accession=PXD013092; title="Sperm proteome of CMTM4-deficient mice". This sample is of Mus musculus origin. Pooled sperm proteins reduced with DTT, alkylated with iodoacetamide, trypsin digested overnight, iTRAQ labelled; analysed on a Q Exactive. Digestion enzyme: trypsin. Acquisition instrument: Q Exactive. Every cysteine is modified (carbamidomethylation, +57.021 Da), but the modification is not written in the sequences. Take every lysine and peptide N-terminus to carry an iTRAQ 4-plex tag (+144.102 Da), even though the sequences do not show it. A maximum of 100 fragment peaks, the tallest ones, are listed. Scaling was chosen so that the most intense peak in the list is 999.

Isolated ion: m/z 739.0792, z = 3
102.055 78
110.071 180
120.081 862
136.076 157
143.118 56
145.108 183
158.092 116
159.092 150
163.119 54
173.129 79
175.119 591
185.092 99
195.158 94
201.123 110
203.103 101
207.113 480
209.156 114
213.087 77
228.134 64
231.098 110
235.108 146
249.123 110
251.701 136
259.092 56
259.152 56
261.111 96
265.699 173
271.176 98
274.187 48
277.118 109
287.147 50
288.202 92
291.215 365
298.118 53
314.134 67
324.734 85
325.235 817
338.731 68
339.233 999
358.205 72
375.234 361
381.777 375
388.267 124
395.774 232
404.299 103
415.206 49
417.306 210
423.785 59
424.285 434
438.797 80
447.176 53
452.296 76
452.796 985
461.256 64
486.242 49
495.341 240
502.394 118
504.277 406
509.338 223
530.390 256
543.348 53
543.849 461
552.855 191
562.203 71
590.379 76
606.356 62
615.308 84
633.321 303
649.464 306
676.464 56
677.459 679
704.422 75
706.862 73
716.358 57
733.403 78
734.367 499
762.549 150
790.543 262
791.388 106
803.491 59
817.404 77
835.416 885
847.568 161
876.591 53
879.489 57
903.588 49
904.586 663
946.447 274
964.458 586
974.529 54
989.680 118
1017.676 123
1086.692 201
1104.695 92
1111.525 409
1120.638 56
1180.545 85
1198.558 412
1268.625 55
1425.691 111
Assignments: immonium E (102.06) | immonium F (120.08) | tag ion (145.11) | y1-NH3 (158.09) | int LS-CO (173.13) | y1 (175.12) | int TT-H2O (185.09) | int LS (201.12) | int TT (203.10) | int SF-CO (207.11) | b1(2+) (209.16) | int ET-H2O (213.09) | int IGG (228.13) | int ET (231.10) | int SF (235.11) | int FE-CO (249.12) | int EE (259.09) | b2(2+) (265.70) | y2-NH3 (271.18) | int FE (277.12) | y2 (288.20) | b3(2+) (339.23) | y3-NH3 (358.21) | y3 (375.23) | b4(2+) (395.77) | b1 (417.31) | b5(2+) (424.29) | b6(2+) (452.80) | a2 (502.39) | y4 (504.28) | b7(2+) (509.34) | b2 (530.39) | b8-H2O(2+) (543.85) | b8(2+) (552.86) | y5-H2O (615.31) | y5 (633.32) | a3 (649.46) | b3 (677.46) | y6-H2O (716.36) | precursor-NH3(3+) (733.40) | y6 (734.37) | a4 (762.55) | b4 (790.54) | y7-H2O (817.40) | y7 (835.42) | b5 (847.57) | a6 (876.59) | b6 (904.59) | y8-H2O (946.45) | y8 (964.46) | a7 (989.68) | b7 (1017.68) | b8-H2O (1086.69) | b8 (1104.70) | y9 (1111.53) | y10-H2O (1180.55) | y10 (1198.56) | y13 (1425.69)
Interpretation: KLFIGGLSFETTEESLR
ID confidence: 99%
Close rivals: n/a
Formula: C95[13C]6H163N23[15N]2O30
Precursor mass error: +0.8 ppm
Share of listed intensity explained: 77%
Observed mass: 2214.216 Da
Order not shown by the fragments: none